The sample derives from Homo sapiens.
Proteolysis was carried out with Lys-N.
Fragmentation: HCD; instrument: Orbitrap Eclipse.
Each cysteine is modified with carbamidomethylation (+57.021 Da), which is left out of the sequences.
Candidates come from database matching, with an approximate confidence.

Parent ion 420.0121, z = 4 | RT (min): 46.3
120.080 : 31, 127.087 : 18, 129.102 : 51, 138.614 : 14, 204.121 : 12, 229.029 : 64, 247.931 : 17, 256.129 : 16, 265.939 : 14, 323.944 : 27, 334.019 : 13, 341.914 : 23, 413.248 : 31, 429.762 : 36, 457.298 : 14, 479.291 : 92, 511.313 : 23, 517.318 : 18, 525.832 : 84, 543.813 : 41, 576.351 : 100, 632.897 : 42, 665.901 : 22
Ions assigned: y10 2+ (576.351) | y9 2+ (525.832) | y11 2+ (632.897) | b4 (413.248) | b2-H2O 2+ (120.080) | y9-NH3 2+ (517.318) | y8 2+ (457.298)
What it could be:
  KQGVLTHGRVRLLLS, fairly high, 90%
Elemental formula: C74H133N25O19
Theoretical neutral mass: 1676.0210 Da
Error: -1.0 ppm
Matched intensity: 40%
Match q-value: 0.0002
Protein match: Small ribosomal subunit protein eS6 (RPS6, P62753)
Position in protein: 64-78
Organism: Homo sapiens
Observed mass: 1676.019 Da